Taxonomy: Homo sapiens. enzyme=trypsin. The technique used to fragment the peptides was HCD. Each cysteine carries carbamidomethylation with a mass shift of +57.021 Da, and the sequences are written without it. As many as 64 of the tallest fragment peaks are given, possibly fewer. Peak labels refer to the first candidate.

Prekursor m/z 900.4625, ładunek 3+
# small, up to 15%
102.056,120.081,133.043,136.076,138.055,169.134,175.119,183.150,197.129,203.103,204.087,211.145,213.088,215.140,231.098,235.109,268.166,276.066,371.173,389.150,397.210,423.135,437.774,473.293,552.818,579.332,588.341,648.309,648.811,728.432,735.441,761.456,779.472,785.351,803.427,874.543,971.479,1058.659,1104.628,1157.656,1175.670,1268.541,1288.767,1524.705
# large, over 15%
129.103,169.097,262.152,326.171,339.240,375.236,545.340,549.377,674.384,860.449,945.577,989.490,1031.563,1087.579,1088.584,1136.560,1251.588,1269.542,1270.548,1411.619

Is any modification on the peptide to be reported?
Modified: yes (deamidation on Q19).

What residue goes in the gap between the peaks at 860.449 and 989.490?
Here the gap is 129.041, a match for glutamate (E) with its residue mass of 129.043.

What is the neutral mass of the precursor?
The value is 2698.366 Da, the product of (m/z − 1.00728) and 3.

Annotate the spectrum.
y8 = 860.45, y12 = 1411.62, y9 = 989.49, y11 = 1251.59, y10 = 1136.56, y5 = 545.34, y2 = 262.15, PLKPI internal = 549.38, y6 = 674.38, y3 = 375.24, PLK internal = 339.24, PVE internal = 326.17, b11 = 1175.67, b7-18 = 761.46, Imm-F = 120.08, y7 = 803.43, y1 = 175.12, CD internal = 276.07, PL-28 internal = 183.15, b11(2+) = 588.34, y9-18 = 971.48, PVEA internal = 397.21, y13 = 1524.71, PL internal = 211.15, b7 = 779.47, Imm-C(cam) = 133.04, b10(2+) = 552.82, PV internal = 197.13, b2 = 231.10, LCD internal = 389.15, PV-28 internal = 169.13, b2-18 = 213.09, b11-18 = 1157.66, b10 = 1104.63, a2 = 203.10, a1 = 102.06, CDF internal = 423.14, b11-18(2+) = 579.33

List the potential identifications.
ETPLKPIPVEALCDFEGEQ(deam)GLISR [0.98]

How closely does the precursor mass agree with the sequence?
Computed m/z 900.4581, giving +4.9 ppm error.

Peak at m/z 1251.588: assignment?
Ion y11 is the peak at m/z 1251.588: the last 11 residues (DFEGEQGLISR), charge 1+.

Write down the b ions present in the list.
b2, b7, b10 and b11.